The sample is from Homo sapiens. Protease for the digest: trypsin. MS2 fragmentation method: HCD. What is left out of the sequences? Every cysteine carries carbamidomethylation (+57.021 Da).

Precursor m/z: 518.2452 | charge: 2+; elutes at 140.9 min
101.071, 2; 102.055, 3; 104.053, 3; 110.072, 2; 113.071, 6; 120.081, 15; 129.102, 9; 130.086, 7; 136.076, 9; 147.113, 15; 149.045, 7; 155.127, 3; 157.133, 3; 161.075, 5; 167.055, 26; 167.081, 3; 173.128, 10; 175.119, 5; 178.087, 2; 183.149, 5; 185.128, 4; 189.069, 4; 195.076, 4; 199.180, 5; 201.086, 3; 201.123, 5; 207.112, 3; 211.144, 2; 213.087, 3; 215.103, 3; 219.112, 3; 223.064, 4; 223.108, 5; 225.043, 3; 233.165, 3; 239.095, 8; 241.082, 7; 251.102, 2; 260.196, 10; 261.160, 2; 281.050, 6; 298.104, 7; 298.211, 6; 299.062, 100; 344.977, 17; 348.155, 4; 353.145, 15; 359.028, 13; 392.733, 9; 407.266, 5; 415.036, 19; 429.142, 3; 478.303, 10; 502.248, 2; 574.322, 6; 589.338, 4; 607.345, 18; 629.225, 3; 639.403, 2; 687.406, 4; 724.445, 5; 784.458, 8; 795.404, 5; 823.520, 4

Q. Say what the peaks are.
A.
y1 +K	147.113
y2 +L	260.196
y3 +F	407.266
y4 +A	478.303
y5 +E	607.345
y7 +GM	795.404
b2 +(pyro)-QE	241.082
b3 +G	298.104
b4 +M	429.142
b6 +EA	629.225
y1-H2O	129.102
y1-NH3	130.086
y5-H2O	589.338
a2	213.087
internal EAF	348.155
Imm-Q	101.071
Imm-E	102.055
Imm-M	104.053
Imm-F	120.081

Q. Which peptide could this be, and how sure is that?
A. (pyro)-QEGMEAFLK
Assignment confidence: 0.99

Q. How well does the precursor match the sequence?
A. The error is +1.5 ppm, given a calculated m/z of 518.2444.

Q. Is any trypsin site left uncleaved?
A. Zero missed sites.

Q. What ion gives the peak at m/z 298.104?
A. m/z 298.104: b3, the first 3 residues (QEG), charge 1+.